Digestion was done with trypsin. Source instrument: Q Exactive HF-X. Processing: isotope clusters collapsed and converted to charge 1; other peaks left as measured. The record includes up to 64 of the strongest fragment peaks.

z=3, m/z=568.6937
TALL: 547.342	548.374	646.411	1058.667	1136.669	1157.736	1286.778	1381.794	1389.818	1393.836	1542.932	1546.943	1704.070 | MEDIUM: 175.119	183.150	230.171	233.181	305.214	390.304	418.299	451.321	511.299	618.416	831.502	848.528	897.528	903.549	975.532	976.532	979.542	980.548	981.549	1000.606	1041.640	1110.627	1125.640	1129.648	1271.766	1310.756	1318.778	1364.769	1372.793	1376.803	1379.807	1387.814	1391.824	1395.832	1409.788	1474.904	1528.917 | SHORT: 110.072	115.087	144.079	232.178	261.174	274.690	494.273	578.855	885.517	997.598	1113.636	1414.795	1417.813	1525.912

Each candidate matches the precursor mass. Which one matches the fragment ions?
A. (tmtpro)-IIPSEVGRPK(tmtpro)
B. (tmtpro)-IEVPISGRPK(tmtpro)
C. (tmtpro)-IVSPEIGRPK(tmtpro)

B, which is (tmtpro)-IEVPISGRPK(tmtpro). Totals of matched b and y ions: 7 for A, 12 for B and 7 for C.

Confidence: 99%
Ion assignments: 451.321 y1; 548.374 y2; 274.690 y2++; 848.528 y5; 1058.667 y7; 1157.736 y8; 1286.778 y9; 418.299 b1; 547.342 b2; 646.411 b3; 1000.606 b7; 578.855 b8++; 831.502 y5-NH3; 1041.640 y7-NH3; 390.304 a1; 618.416 a3; 1704.070 precursor; 511.299 internal-PISGR; 305.214 tag ion